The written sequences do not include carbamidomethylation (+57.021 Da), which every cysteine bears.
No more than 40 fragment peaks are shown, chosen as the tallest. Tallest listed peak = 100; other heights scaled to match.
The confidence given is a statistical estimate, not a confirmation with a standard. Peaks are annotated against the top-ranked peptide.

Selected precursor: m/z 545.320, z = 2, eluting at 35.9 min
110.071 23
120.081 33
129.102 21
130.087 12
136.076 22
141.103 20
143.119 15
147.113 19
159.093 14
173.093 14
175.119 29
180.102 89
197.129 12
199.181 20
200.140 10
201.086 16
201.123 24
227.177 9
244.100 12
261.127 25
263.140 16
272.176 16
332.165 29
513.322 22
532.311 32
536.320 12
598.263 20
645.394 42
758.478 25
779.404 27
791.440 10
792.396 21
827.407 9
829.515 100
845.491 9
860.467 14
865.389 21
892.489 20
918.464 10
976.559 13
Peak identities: 829.515 = y8; 645.394 = y6; 532.311 = y5; 332.165 = b3; 261.127 = b2; 758.478 = y7; 513.322 = prec-CH4SO++; 129.102 = y1-H2O; 147.113 = y1; 976.559 = y9; 130.087 = y1-NH3; 536.320 = prec-H2O++; 197.129 = b2-CH4SO
Leading candidate: LM[+15.9949]ALLGQSLK
Confidence: 0.99
Not ruled out: none in contention
Molecular formula: C48H88N12O14S
Calculated mass: 1088.6264 Da
Stretches of unproven order: G6-L9

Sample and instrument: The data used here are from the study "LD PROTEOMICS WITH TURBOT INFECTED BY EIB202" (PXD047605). The sample was prepared from Scophthalmus maximus. The sample: material: liver lipid droplets; time: 48 hours post-injection; treatment: PBS injection (control). Digestion was done with trypsin. Fragmentation by HCD; spectra measured on Q Exactive HF.